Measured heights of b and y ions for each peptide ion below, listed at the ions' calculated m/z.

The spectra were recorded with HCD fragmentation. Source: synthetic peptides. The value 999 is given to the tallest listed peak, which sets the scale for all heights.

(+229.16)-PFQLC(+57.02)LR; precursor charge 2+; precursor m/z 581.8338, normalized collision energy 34
  988.549;240 = b6
  875.465;500 = b5
  836.445;150 = y6
  715.434;599 = b4
  689.376;150 = y5
  602.350;629 = b3
  561.318;280 = y4
  474.291;250 = b2
  448.234;120 = y3
  327.223;30 = b1
  288.203;160 = y2
  175.119;999 = y1

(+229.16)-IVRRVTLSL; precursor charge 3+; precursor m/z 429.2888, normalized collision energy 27
  688.435;102 = y6
  577.882;461 = b8²⁺
  534.366;205 = b7²⁺
  477.824;102 = b6²⁺
  472.306;51 = y8²⁺
  427.300;77 = b5²⁺
  377.766;384 = b4²⁺
  299.716;102 = b3²⁺
  219.134;999 = y2
  132.102;922 = y1

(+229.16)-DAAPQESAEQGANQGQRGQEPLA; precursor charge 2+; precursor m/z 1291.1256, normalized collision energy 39
  1740.826;70 = y17
  1653.794;30 = y16
  1582.757;50 = y15
  1453.714;80 = y14
  1325.656;120 = y13
  1313.617;20 = b11
  1268.634;30 = y12
  1256.596;50 = b10
  1197.597;50 = y11
  1141.533;60 = b20²⁺
  1128.537;110 = b9
  1083.554;50 = y10
  999.494;70 = b8
  984.472;30 = b17²⁺
  955.496;90 = y9
  928.457;80 = b7
  841.425;170 = b6
  770.416;50 = y7
  712.383;130 = b5
  584.324;60 = b4
  487.271;999 = b3
  416.234;999 = b2
  345.197;889 = b1
  300.192;100 = y3
  203.139;40 = y2

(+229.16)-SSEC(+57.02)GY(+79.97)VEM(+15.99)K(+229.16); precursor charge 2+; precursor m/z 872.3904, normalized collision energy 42
  1221.470;280 = b8
  1092.427;400 = b7
  993.359;569 = b6
  750.329;579 = b5
  693.307;480 = b4
  533.277;859 = b3
  523.311;100 = y2
  404.234;569 = b2
  376.276;999 = y1
  317.202;909 = b1

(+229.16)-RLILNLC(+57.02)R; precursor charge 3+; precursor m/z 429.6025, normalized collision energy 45
  901.529;90 = y7
  839.566;160 = b5
  788.445;100 = y6
  725.523;80 = b4
  675.361;280 = y5
  612.439;120 = b3
  562.277;380 = y4
  499.355;130 = b2
  476.829;20 = b6²⁺
  448.234;230 = y3
  420.287;420 = b5²⁺
  386.271;210 = b1
  363.265;180 = b4²⁺
  335.150;320 = y2
  306.723;210 = b3²⁺
  250.181;190 = b2²⁺
  193.639;999 = b1²⁺
  175.119;819 = y1

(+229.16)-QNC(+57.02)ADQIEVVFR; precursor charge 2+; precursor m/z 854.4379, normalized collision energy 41
  1350.647;160 = y11
  1287.620;70 = b9
  1236.604;90 = y10
  1188.552;410 = b8
  1076.573;120 = y9
  1059.509;170 = b7
  1005.536;120 = y8
  946.425;779 = b6
  890.509;789 = y7
  818.366;929 = b5
  762.451;120 = y6
  703.339;290 = b4
  649.367;160 = y5
  632.302;280 = b3
  520.324;509 = y4
  472.272;290 = b2
  421.256;200 = y3
  358.229;569 = b1
  322.187;220 = y2
  175.119;999 = y1

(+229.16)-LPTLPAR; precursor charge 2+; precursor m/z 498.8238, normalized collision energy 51
  654.393;200 = y6
  557.341;60 = y5
  541.355;370 = b3
  456.293;60 = y4
  440.307;100 = b2
  343.254;859 = b1
  343.209;330 = y3
  246.156;40 = y2
  175.119;999 = y1

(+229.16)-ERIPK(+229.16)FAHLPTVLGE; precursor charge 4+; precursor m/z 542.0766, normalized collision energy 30
  924.567;20 = b12²⁺
  875.032;10 = b11²⁺
  775.982;120 = b9²⁺
  719.440;60 = b8²⁺
  673.415;140 = b14³⁺
  654.408;320 = b13³⁺
  616.714;999 = b12³⁺
  603.031;10 = y14³⁺
  583.691;799 = b11³⁺
  550.008;60 = b10³⁺
  517.657;290 = b9³⁺
  479.963;70 = b8³⁺
  318.166;90 = y3
  205.082;450 = y2
  148.060;240 = y1